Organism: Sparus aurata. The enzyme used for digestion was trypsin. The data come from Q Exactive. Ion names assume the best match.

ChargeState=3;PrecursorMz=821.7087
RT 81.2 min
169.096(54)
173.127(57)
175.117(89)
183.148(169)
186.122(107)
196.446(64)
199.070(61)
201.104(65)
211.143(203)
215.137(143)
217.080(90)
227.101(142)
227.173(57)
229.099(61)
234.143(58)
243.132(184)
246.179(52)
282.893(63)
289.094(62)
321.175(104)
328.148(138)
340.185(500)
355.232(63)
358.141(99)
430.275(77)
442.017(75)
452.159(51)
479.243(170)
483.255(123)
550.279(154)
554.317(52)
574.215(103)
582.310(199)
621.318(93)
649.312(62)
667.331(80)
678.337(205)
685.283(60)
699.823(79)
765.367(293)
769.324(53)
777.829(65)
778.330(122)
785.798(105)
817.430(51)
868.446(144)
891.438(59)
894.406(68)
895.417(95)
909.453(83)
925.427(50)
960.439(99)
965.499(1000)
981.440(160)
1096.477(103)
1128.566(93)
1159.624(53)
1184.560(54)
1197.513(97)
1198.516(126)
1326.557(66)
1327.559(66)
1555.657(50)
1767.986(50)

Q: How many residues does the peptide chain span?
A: The peptide is 24 residues long.

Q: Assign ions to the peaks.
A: 234.143 (y2 +SK), 321.175 (y3 +S), 479.243 (y5 +SA), 550.279 (y6 +A), 621.318 (y7 +A), 678.337 (y8 +G), 765.367 (y9 +S), 894.406 (y10 +E), 981.440 (y11 +S), 1096.477 (y12 +D), 1197.513 (y13 +T), 1326.557 (y14 +E), 777.829 (y16 2+ +PM), 243.132 (b2 +LE), 340.185 (b3 +P), 582.310 (b5 +LE), 909.453 (b8 +PET), 891.438 (b8-H2O), 215.137 (a2), 554.317 (a5), 328.148 (int. PET), 358.141 (int. PME), 574.215 (int. PMETD), 685.283 (int. PETPME), 778.330 (y16 2+ 13C), 1198.516 (y13 13C), 1327.559 (y14 13C)

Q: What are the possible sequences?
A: LEPLEPETPMETDSESGAASASSK
Confidence in the match: 0.99

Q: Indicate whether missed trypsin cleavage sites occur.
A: No.

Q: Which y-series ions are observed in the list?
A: y2, y3, y5, y6, y7, y8, y9, y10, y11, y12, y13, y14 and y16.